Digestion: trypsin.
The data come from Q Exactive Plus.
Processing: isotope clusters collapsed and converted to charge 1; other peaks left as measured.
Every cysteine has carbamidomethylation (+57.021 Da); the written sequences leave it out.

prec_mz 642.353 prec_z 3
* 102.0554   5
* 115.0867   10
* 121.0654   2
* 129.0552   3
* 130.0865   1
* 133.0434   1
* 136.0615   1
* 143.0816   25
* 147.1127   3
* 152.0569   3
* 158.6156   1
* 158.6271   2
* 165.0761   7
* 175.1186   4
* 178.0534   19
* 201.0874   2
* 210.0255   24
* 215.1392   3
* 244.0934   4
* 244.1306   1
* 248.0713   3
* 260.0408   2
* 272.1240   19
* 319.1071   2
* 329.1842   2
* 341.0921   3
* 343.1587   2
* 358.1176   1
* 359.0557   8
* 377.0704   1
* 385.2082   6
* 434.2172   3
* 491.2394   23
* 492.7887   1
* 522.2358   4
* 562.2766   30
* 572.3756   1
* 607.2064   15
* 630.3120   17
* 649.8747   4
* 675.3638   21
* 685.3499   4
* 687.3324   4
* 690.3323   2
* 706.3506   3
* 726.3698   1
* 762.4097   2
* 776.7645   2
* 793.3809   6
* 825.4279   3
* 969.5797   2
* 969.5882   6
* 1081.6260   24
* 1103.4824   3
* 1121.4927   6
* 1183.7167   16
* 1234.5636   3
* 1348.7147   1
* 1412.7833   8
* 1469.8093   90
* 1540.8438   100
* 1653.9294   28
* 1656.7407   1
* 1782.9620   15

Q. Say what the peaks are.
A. 175.1186 (y1 +R); 969.5882 (y8); 1183.7167 (y10 +TI); 649.8747 (y11++ +D); 1412.7833 (y12 +N); 1469.8093 (y13 +G); 1540.8438 (y14 +A); 1653.9294 (y15 +L); 1782.9620 (y16 +E); 143.0816 (b2 +AA); 272.1240 (b3 +E); 385.2082 (b4 +L); 762.4097 (y14-NH3++); 115.0867 (a2); 244.1306 (a3); 201.0874 (int(AE)); 215.1392 (int(TI)); 102.0554 (imm(E))

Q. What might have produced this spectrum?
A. AAELAGNDTIPVEITRVR
Estimated probability: 0.99

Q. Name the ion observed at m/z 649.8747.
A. The peak at m/z 649.8747 comes from y11++, that is, the last 11 residues (DTIPVEITRVR), charge 2+.

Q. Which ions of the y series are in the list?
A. y1, y8, y10, y11, y12, y13, y14, y15 and y16.

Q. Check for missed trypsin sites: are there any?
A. Cleavage was missed after R16, for a total of 1.

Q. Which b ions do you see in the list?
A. b2, b3 and b4.